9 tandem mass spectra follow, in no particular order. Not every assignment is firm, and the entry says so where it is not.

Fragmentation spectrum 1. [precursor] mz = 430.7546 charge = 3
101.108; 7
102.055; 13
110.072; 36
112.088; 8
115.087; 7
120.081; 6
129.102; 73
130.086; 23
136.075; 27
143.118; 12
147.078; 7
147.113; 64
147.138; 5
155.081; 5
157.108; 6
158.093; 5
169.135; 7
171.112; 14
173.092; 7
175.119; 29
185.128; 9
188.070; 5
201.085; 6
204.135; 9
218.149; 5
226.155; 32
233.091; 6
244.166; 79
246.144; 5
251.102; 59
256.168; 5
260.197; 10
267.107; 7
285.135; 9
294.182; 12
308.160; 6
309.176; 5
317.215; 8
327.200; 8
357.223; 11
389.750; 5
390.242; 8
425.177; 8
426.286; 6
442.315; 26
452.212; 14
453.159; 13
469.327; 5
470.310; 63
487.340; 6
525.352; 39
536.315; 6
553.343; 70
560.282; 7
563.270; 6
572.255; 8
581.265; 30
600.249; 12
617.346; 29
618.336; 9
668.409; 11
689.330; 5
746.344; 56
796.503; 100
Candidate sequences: no peptide assigned
Measured neutral mass: 1289.242 Da

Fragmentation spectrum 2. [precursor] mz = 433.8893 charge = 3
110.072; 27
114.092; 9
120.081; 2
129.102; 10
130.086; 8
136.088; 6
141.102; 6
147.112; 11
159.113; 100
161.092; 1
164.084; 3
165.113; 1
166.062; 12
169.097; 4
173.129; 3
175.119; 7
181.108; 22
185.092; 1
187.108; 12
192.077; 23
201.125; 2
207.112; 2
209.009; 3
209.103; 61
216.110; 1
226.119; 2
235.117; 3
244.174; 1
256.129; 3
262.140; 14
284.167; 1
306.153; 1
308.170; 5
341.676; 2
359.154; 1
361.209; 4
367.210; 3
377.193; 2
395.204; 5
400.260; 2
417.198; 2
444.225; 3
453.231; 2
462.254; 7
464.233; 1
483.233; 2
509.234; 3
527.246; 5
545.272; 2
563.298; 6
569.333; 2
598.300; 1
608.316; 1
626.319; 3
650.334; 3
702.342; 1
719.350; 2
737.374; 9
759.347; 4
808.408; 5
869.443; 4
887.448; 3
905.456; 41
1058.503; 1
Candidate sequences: no confident match
Measured neutral mass: 1298.646 Da

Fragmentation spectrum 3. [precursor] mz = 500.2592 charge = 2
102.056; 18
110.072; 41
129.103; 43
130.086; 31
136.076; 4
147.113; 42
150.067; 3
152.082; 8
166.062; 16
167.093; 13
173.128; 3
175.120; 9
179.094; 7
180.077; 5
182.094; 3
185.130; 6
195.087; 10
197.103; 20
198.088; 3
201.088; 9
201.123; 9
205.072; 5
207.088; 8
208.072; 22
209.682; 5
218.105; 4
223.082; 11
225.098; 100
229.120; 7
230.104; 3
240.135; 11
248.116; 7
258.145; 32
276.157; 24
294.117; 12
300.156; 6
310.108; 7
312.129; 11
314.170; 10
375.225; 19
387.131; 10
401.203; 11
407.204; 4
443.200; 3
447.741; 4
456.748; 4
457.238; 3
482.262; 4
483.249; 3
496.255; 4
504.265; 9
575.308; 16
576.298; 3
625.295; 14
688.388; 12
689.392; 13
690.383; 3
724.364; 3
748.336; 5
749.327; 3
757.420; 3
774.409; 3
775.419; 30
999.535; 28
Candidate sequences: no reliable match
Measured neutral mass: 998.504 Da

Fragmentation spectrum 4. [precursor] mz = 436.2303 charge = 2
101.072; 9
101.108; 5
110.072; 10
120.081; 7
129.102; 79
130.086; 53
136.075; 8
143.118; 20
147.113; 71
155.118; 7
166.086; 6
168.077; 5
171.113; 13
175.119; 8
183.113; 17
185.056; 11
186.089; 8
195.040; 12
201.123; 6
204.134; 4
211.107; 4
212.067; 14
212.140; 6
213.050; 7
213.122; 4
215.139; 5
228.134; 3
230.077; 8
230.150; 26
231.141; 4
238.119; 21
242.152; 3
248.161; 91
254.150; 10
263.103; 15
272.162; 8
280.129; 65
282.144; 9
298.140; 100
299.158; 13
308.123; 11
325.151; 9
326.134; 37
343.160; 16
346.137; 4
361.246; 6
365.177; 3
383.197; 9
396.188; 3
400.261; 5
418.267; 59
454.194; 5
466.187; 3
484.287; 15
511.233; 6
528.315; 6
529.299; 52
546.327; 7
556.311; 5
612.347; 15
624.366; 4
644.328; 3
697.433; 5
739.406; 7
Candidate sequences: unassigned
Measured neutral mass: 870.446 Da

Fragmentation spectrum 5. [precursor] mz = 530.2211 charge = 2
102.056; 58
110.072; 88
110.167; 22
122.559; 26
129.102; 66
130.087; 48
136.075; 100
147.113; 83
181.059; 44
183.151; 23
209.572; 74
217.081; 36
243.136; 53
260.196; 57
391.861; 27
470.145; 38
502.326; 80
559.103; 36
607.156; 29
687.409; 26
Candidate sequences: none found
Measured neutral mass: 1058.428 Da

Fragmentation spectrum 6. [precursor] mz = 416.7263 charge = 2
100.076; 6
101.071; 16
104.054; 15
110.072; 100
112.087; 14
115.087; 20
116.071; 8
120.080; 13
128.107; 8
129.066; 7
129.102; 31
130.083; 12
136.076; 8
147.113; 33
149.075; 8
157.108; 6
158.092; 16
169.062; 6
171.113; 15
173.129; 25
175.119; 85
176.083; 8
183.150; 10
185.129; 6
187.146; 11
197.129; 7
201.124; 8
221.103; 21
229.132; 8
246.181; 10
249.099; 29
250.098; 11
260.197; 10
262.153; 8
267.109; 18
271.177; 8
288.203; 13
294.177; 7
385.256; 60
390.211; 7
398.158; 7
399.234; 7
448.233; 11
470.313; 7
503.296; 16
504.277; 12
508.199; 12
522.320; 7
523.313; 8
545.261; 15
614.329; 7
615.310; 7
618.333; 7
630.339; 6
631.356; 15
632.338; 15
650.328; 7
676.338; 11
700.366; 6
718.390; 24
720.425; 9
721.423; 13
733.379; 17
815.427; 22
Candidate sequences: no reliable match
Measured neutral mass: 831.438 Da

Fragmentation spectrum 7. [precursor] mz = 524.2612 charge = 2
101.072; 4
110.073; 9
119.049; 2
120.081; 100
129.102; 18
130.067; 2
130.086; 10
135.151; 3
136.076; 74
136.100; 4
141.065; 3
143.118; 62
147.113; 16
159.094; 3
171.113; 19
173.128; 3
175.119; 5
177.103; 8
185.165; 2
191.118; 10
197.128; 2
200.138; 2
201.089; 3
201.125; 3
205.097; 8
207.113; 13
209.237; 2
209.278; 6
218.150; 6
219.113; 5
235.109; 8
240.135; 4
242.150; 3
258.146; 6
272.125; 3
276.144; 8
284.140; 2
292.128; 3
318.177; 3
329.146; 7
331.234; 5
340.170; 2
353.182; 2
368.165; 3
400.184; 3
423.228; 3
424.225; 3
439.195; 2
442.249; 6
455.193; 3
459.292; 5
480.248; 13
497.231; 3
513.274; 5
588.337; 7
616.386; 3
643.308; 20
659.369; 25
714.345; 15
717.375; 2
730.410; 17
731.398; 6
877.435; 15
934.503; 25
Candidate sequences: no peptide assigned
Measured neutral mass: 1046.508 Da

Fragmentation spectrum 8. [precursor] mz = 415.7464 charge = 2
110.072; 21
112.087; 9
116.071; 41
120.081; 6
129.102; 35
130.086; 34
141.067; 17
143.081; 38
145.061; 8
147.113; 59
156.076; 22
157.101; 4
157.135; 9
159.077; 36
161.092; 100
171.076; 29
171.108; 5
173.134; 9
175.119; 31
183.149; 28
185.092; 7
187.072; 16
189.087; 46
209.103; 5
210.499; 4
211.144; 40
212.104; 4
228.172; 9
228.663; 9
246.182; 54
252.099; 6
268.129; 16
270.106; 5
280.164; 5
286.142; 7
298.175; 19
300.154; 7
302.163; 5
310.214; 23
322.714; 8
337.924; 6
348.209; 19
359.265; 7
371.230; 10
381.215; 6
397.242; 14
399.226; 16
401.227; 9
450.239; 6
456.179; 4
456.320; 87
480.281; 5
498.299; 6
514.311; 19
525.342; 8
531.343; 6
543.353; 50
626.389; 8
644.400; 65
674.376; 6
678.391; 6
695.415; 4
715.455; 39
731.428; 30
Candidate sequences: no confident match
Measured neutral mass: 829.478 Da

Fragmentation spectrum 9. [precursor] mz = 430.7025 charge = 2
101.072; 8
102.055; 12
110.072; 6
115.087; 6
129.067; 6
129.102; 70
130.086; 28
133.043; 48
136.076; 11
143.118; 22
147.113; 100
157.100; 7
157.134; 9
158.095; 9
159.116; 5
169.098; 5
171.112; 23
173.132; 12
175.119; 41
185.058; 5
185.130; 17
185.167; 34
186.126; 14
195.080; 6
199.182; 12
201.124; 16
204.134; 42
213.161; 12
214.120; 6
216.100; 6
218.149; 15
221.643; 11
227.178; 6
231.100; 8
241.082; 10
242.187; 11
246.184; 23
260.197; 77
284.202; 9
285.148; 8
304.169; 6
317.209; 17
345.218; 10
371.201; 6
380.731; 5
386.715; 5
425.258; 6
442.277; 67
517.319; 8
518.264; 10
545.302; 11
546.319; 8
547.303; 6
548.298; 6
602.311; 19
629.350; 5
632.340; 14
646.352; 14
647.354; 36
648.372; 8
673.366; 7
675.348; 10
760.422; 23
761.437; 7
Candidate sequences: no peptide assigned
Measured neutral mass: 859.390 Da

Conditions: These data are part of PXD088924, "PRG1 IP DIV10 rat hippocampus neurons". Sample species: Rattus norvegicus. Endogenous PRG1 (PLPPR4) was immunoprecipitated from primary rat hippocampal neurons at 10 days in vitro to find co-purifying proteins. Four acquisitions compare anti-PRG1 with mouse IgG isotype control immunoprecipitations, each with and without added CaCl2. The protease used was trypsin. The instrument in this experiment was Q Exactive HF-X. These are deconvoluted peaks, so an ion of higher charge, the precursor included, can appear at its 1+ m/z.